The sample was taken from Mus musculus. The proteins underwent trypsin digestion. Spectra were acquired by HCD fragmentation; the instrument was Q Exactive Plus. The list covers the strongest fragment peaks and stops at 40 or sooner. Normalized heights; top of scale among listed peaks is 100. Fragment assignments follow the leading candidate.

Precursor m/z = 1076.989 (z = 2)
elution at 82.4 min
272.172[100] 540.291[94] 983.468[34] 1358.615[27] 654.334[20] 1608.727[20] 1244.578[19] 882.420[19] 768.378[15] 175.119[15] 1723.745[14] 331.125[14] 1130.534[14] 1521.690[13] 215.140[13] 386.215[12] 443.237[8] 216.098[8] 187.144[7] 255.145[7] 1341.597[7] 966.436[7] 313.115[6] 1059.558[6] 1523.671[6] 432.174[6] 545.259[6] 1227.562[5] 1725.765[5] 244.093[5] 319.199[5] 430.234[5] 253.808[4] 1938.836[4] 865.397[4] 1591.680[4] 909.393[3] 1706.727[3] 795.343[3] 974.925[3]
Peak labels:
- 175.12: y1 +R
- 272.17: y2 +P
- 386.22: y3 +N
- 443.24: y4 +G
- 540.29: y5 +P
- 654.33: y6 +N
- 768.38: y7 +N
- 882.42: y8 +N
- 983.47: y9 +T
- 1130.53: y10 +F
- 1244.58: y11 +N
- 1358.62: y12 +N
- 1521.69: y13 +Y
- 1608.73: y14 +S
- 1723.75: y15 +D
- 1938.84: y17 +SQ
- 215.14: b2 +LT
- 430.23: b4 +SQ
- 545.26: b5 +D
- 909.39: b8 +SYN
- 255.15: y2-NH3
- 865.40: y8-NH3
- 966.44: y9-NH3
- 1227.56: y11-NH3
- 1341.60: y12-NH3
- 1591.68: y14-NH3
- 1706.73: y15-NH3
- 187.14: a2
- 216.10: int(SQ)
- 244.09: int(QD)
- 313.12: int(SQD-H2O)
- 331.13: int(SQD)
- 432.17: int(TSQD)
Proposed peptide: LTSQDSYNNFTNNNPGNPR (99%)
Mods: none
Formula: C89H133N29O34
Matched intensity: 94%
Backbone bonds with an ion: 16 of 18
Source protein: BCAS3 microtubule associated cell migration factor (Bcas3, Q8CCN5)
Residues: 498-516
Stretches of unproven order: L1-T2, S3-Q4